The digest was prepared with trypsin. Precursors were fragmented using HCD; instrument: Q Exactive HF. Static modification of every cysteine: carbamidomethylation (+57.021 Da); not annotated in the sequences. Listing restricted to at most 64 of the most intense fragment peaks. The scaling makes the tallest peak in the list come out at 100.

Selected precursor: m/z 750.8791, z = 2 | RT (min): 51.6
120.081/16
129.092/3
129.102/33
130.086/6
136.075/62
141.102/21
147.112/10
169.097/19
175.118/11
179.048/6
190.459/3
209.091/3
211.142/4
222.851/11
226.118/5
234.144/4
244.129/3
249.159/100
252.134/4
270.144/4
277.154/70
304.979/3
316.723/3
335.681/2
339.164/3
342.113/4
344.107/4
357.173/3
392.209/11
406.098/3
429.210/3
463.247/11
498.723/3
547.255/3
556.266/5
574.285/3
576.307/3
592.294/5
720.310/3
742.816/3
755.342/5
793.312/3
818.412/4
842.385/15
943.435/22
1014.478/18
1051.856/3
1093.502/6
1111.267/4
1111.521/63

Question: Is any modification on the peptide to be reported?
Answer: No, none.

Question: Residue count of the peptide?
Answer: 14 residues long.

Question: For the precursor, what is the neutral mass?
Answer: First m/z − 1.00728, then × 2: 1499.744 Da.

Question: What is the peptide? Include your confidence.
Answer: LYLPATSYEASGTK, probability 99%

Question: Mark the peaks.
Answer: 129.102: y1-H2O; 130.086: y1-NH3; 136.075: immonium Y; 141.102: int(PA-CO); 147.112: y1; 169.097: int(PA); 211.142: int(LP); 249.159: a2; 252.134: int(PAT-H2O); 270.144: int(PAT); 277.154: b2; 357.173: int(PATS); 392.209: y4; 463.247: y5; 547.255: y11-H2O²⁺; 556.266: y11²⁺; 574.285: y6-H2O; 592.294: y6; 842.385: y8; 943.435: y9; 1014.478: y10; 1093.502: y11-H2O; 1111.521: y11

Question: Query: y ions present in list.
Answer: y1, y4, y5, y6, y8, y9, y10 and y11.